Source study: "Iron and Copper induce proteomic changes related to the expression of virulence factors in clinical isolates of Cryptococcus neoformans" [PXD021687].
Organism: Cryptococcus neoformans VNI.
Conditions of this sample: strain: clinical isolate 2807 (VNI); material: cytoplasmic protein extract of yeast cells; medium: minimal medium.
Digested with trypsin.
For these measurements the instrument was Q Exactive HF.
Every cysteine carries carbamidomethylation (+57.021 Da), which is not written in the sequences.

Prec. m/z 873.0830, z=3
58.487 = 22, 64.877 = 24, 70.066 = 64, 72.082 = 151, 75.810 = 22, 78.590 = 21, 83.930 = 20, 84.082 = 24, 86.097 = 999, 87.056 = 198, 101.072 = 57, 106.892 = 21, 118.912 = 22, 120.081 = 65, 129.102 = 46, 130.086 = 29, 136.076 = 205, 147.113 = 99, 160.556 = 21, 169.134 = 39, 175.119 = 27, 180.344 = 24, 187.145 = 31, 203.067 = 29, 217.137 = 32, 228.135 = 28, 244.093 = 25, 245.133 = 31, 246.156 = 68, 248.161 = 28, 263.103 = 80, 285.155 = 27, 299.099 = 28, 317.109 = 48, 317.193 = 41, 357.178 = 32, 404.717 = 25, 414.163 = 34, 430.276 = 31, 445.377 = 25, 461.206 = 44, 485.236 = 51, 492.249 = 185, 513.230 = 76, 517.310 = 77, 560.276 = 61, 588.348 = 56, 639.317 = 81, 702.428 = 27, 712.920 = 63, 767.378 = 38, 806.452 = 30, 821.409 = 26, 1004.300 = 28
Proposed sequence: DSNPVCFLENELLYGVQFPM(+15.99)TK (confidence 90%)
Modifications: oxidation on M20
Calculated monoisotopic mass: 2616.2240 Da
Protein's organism: Cryptococcus neoformans
Observed mass: 2616.227 Da
Order taken from the database: D1-S2, C6-V16, P19-M20
Explained peaks: 86.097 = imm L/I; 136.076 = imm Y; 87.056 = imm N; 492.249 = y4; 72.082 = imm V; 147.113 = y1; 639.317 = y5; 513.230 = b5; 120.081 = imm F; 70.066 = imm P; 101.072 = imm Q; 485.236 = a5; 317.109 = b3; 129.102 = y1-H2O; 767.378 = y6; 414.163 = b4; 357.178 = int. LEN; 203.067 = b2; 130.086 = y1-NH3; 248.161 = y2; 299.099 = b3-H2O; 228.135 = int. VQ; 285.155 = int. GVQ; 244.093 = int. EN; 84.082 = imm K-NH3